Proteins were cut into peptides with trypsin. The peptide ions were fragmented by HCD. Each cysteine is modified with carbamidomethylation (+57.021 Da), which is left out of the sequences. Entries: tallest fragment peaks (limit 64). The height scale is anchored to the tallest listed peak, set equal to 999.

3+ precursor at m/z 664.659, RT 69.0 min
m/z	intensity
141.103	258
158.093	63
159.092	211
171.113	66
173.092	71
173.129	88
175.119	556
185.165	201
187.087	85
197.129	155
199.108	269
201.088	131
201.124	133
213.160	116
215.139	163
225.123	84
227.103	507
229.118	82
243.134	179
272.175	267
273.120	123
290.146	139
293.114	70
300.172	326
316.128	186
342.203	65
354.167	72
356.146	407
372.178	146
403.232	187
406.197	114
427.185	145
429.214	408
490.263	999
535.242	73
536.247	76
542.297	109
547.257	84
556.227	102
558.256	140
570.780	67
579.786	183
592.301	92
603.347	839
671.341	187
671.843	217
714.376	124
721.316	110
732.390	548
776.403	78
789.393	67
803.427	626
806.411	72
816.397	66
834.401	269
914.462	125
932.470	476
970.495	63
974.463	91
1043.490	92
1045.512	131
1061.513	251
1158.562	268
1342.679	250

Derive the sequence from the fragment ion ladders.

Since the precursor at m/z 664.659 has charge 3+, its neutral mass is 1990.955 Da.

Reading from the C-terminal end, the y series starts at water plus a proton (19.018):
y1 175.119: +156.101 = R
y2 290.146: +115.027 = D
y3 403.232: +113.086 = L/I
y4 490.263: +87.031 = S
y5 603.347: +113.084 = L/I
y6 732.390: +129.043 = E
y7 803.427: +71.037 = A
y8 932.470: +129.043 = E
y9 1061.513: +129.043 = E
y10 1158.562: +97.049 = P
Final y -> MH+: 833.40 = a gap of unknown composition

b ions in order from the N-terminus, measured from a proton (1.007):
b2 300.172: +299.165 = maybe L/I + W; order not shown
b3 429.214: +129.042 = E
b4 542.297: +113.083 = L/I
b5 671.341: +129.044 = E
b6 834.401: +163.060 = Y

The steps fix {299.165}ELEYPEEAELSLDR, where a mass stands for residues that they leave open. Mass does not tell L from I, so L stands for either.

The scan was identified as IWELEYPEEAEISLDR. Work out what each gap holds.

299.165 Da is IW, whose residues add up to 299.163.
Calculated mass 1990.952 Da; observed 1990.955 Da.

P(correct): 0.99
What each peak is: 158.093 -> y1-NH3; 159.092 -> imm. W; 173.092 -> EA-CO internal; 173.129 -> IS-CO internal; 175.119 -> y1; 199.108 -> PE-CO internal; 201.088 -> EA internal; 201.124 -> IS internal; 215.139 -> EL-CO internal; 225.123 -> EL-H2O internal; 227.103 -> PE internal; 229.118 -> LD internal; 243.134 -> EL internal; 272.175 -> a2; 273.120 -> y2-NH3; 290.146 -> y2; 293.114 -> EY internal; 300.172 -> b2; 316.128 -> WE internal; 354.167 -> ELE-H2O internal; 356.146 -> PEE internal; 372.178 -> ELE internal; 403.232 -> y3; 406.197 -> LEY internal; 427.185 -> PEEA internal; 429.214 -> b3; 490.263 -> y4; 535.242 -> ELEY internal; 542.297 -> b4; 556.227 -> PEEAE internal; 558.256 -> WELE internal; 570.780 -> y10-H2O++; 579.786 -> y10++; 603.347 -> y5; 671.341 -> b5; 714.376 -> y6-H2O; 732.390 -> y6; 803.427 -> y7; 806.411 -> a6; 816.397 -> b6-H2O; 834.401 -> b6; 914.462 -> y8-H2O; 932.470 -> y8; 1061.513 -> y9; 1158.562 -> y10